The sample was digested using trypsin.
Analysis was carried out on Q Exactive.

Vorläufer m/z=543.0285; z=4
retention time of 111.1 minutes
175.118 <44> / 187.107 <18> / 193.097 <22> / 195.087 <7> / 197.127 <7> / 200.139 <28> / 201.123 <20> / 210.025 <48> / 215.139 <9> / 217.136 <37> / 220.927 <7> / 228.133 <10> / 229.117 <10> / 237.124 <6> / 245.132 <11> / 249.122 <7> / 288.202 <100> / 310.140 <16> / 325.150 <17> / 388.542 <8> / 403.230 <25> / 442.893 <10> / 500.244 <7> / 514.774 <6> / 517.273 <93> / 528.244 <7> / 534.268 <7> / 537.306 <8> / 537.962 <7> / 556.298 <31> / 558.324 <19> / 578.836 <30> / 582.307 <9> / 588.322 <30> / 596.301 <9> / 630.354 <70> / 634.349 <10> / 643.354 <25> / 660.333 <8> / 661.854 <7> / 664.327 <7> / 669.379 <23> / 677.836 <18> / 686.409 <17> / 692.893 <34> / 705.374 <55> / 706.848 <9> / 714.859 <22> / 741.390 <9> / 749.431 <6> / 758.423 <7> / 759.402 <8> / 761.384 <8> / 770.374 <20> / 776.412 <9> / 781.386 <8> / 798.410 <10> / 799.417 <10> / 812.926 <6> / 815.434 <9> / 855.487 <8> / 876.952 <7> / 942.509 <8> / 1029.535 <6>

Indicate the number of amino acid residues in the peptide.
18 amino acid residues.

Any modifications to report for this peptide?
No, there is none to report.

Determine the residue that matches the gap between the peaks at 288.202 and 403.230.
Observed difference: 115.028. Matching residue: aspartate (D). Residue mass: 115.027.

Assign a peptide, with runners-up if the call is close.
AKAEKEKNEYYGQLNDLR
Conf.: 99%

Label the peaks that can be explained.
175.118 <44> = y1 / 187.107 <18> = ? / 193.097 <22> = ? / 195.087 <7> = ? / 197.127 <7> = ? / 200.139 <28> = b2 / 201.123 <20> = ? / 210.025 <48> = ? / 215.139 <9> = ? / 217.136 <37> = ? / 220.927 <7> = ? / 228.133 <10> = ? / 229.117 <10> = ? / 237.124 <6> = ? / 245.132 <11> = ? / 249.122 <7> = ? / 288.202 <100> = y2 / 310.140 <16> = ? / 325.150 <17> = ? / 388.542 <8> = ? / 403.230 <25> = y3 / 442.893 <10> = ? / 500.244 <7> = y4-NH3 / 514.774 <6> = b9++ / 517.273 <93> = y4 / 528.244 <7> = ? / 534.268 <7> = ? / 537.306 <8> = ? / 537.962 <7> = ? / 556.298 <31> = ? / 558.324 <19> = ? / 578.836 <30> = ? / 582.307 <9> = ? / 588.322 <30> = ? / 596.301 <9> = b10++ / 630.354 <70> = y5 / 634.349 <10> = ? / 643.354 <25> = ? / 660.333 <8> = ? / 661.854 <7> = ? / 664.327 <7> = ? / 669.379 <23> = ? / 677.836 <18> = b11++ / 686.409 <17> = ? / 692.893 <34> = ? / 705.374 <55> = ? / 706.848 <9> = ? / 714.859 <22> = ? / 741.390 <9> = y6-NH3 / 749.431 <6> = ? / 758.423 <7> = y6 / 759.402 <8> = ? / 761.384 <8> = ? / 770.374 <20> = b13++ / 776.412 <9> = ? / 781.386 <8> = ? / 798.410 <10> = y7-NH3 / 799.417 <10> = ? / 812.926 <6> = ? / 815.434 <9> = y7 / 855.487 <8> = ? / 876.952 <7> = ? / 942.509 <8> = ? / 1029.535 <6> = ?

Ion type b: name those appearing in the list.
b2, b9, b10, b11 and b13.

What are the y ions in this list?
y1, y2, y3, y4, y5, y6 and y7.

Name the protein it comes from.
Isoform BABDB of Myosin heavy chain, muscle (Mhc, P05661-3), residues 1214 to 1231 (not unique: other genes encoding it, 1).

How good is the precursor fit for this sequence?
The mass error is -0.6 ppm, as the calculated m/z is 543.0288.